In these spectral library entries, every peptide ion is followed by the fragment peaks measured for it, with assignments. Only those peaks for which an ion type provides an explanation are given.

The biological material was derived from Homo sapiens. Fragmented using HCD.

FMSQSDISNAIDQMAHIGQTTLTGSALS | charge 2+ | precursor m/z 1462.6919
216.097 271 int(SQ)
251.121 202 a2
279.116 257 b2
316.148 180 int(SDI)
418.157 447 int(SQSD)
517.260 147 y6-H2O
535.275 189 y6
648.357 158 y7
696.268 534 b6
781.352 215 a7
791.340 217 b7-H2O
809.357 468 b7
1194.556 257 b11
1285.663 207 y13
1309.585 199 b12
1487.724 165 y15
1615.793 196 y16
1730.837 691 y17
1776.746 196 b16
1843.910 602 y18
1889.857 264 b17
1914.954 612 y19
2011.030 387 y20-H2O
2029.018 539 y20
2074.924 201 b19
2116.061 999 y21
Certainty: very high, 99%

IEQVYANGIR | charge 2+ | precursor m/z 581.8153
136.076 55 Imm-Y
175.119 90 y1
200.140 42 int(QV-CO)
215.140 458 a2
228.135 42 int(QV)
243.135 347 b2
345.226 85 y3
371.194 412 b3
459.269 212 y4
530.306 319 y5
693.369 999 y6
792.441 329 y7
920.496 438 y8
Certainty: very high, 99%

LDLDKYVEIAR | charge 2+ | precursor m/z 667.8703
136.076 169 Imm-Y
157.133 61 int(IA-CO)
175.119 430 y1
185.128 57 int(IA)
201.123 481 a2
229.118 675 b2
244.129 286 int(DK)
342.200 55 b3
342.216 61 y3-NH3
359.240 216 y3
367.200 58 y6-NH3(2+)
457.228 68 b4
488.283 299 y4
587.351 578 y5
748.390 66 b6
750.415 999 y6
878.510 457 y7
976.502 78 b8
993.536 415 y8
1106.622 143 y9
Certainty: very high, 99%

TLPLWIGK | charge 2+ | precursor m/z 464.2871
129.102 63 y1-H2O
130.086 30 y1-NH3
147.113 39 y1
159.092 72 Imm-W
183.149 199 int(LP-CO)
186.124 28 y2-H2O
187.144 999 a2
204.134 137 y2
211.144 138 int(LP)
215.139 123 b2
272.176 71 int(LW-CO)
300.171 59 int(LW)
317.218 122 y3
357.221 202 y6(2+)
397.223 243 int(PLW)
486.272 13 y4-NH3
503.298 252 y4
510.307 79 int(LPLW)
567.329 27 int(PLWIG)
616.381 117 y5
713.435 283 y6
Certainty: very high, 99%